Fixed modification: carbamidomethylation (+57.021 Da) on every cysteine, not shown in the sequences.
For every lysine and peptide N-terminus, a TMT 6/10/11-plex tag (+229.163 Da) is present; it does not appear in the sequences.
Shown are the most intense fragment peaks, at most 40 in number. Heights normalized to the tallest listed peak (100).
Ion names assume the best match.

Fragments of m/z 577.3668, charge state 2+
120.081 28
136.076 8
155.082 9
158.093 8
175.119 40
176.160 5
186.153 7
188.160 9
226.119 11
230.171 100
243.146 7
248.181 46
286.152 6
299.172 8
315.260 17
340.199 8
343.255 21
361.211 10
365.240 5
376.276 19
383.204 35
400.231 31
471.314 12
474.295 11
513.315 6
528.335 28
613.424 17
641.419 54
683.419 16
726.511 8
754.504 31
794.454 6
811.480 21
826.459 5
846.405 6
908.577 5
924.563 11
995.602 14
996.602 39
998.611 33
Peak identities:
230.17 tag ion
641.42 b(4)
175.12 y(1)
383.20 y(4)-NH3
400.23 y(4)
754.50 b(5)
528.34 b(3)
343.26 b(1)
811.48 y(8)
315.26 a(1)
613.42 a(4)
683.42 y(7)
471.31 b(2)
226.12 internal PGA
155.08 internal PG
158.09 y(1)-NH3
299.17 internal QGL
726.51 a(5)
513.32 y(5)
286.15 y(3)-NH3
794.45 y(8)-NH3
908.58 b(7)
Rank 1: LQGLIPGAR (firm, 99%)
Theoretical neutral mass: 1152.7182 Da
Precursor error: +0.7 ppm
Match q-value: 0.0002
From protein: Tenascin-X (TNXB, P22105)
Measured neutral mass: 1152.719 Da

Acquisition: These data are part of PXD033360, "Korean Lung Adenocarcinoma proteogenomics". Biological source: Homo sapiens. Sample conditions: material: lung tissue; clinical group: never-smoker lung adenocarcinoma without EGFR or ALK alteration; extract: tryptic peptides, high-pH reversed-phase fraction, global proteome; fraction: 24. Protease for the digest: trypsin. Spectra were recorded on Q Exactive using HCD fragmentation.